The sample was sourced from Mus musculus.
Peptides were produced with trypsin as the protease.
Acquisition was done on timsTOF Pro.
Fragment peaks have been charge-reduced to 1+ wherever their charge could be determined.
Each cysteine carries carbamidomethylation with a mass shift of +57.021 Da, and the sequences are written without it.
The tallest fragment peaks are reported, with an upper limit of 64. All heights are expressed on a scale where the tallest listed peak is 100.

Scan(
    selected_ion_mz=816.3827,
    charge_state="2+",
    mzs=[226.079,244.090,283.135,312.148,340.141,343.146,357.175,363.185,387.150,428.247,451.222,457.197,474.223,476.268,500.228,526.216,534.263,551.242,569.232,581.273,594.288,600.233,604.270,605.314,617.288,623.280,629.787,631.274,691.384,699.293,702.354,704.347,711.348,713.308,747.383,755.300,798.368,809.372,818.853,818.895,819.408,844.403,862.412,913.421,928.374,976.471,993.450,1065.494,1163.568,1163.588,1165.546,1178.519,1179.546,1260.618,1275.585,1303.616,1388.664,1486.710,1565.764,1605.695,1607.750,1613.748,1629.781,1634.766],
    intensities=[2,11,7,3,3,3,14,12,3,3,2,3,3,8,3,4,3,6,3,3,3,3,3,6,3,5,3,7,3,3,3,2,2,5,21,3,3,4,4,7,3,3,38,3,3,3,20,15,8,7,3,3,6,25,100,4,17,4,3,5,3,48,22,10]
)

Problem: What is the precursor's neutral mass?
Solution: With 1.00728 as the proton mass, (m/z − 1.00728) × 2 = 1630.751 Da.

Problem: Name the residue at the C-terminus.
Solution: K (lysine).

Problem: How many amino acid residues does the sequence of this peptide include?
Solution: Its length is 15 residues.

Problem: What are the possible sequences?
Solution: {"QDLPNAMN[+0.9840]AAEITDK": "99%"}

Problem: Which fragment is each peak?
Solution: b2-H2O (226.079); b2 (244.090); b3 (357.175); y3 (363.185); int. N[+0.9840]AAE (387.150); y4 (476.268); b5-NH3 (551.242); y5 (605.314); y12-NH3(2+) (629.787); y7 (747.383); y8-H2O (844.403); y8 (862.412); y9 (993.450); y11 (1178.519); y12 (1275.585); y13 (1388.664)

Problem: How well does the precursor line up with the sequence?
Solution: Computed m/z 816.3827, giving 0.0 ppm error.

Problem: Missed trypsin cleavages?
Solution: Zero.

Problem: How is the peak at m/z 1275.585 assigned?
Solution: Identity of m/z 1275.585: y12 - the last 12 residues (PNAMNAAEITDK), charge 1+.